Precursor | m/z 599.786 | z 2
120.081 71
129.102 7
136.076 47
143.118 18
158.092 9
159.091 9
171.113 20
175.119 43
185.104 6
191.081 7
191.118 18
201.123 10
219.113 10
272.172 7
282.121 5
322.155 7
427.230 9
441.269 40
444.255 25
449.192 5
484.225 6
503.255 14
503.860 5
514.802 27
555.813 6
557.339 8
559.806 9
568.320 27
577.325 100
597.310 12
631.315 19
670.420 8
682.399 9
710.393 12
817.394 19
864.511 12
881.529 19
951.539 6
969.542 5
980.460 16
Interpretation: FAYWQQAER
P(correct): 0.99
Other possibilities: none in contention
Molecular formula: C56H75N15O15
Cleavages seen: 5 of 8
Observed mass: 1197.557 Da
Peak labels:
120.081 71 immonium F
129.102 7 unassigned
136.076 47 immonium Y
143.118 18 unassigned
158.092 9 y1-NH3
159.091 9 immonium W
171.113 20 unassigned
175.119 43 y1
185.104 6 unassigned
191.081 7 unassigned
191.118 18 a2
201.123 10 unassigned
219.113 10 b2
272.172 7 unassigned
282.121 5 unassigned
322.155 7 unassigned
427.230 9 unassigned
441.269 40 unassigned
444.255 25 unassigned
449.192 5 unassigned
484.225 6 unassigned
503.255 14 y4
503.860 5 unassigned
514.802 27 unassigned
555.813 6 unassigned
557.339 8 unassigned
559.806 9 unassigned
568.320 27 unassigned
577.325 100 unassigned
597.310 12 unassigned
631.315 19 y5
670.420 8 unassigned
682.399 9 unassigned
710.393 12 unassigned
817.394 19 y6
864.511 12 unassigned
881.529 19 unassigned
951.539 6 unassigned
969.542 5 unassigned
980.460 16 y7

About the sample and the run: The protease here was trypsin.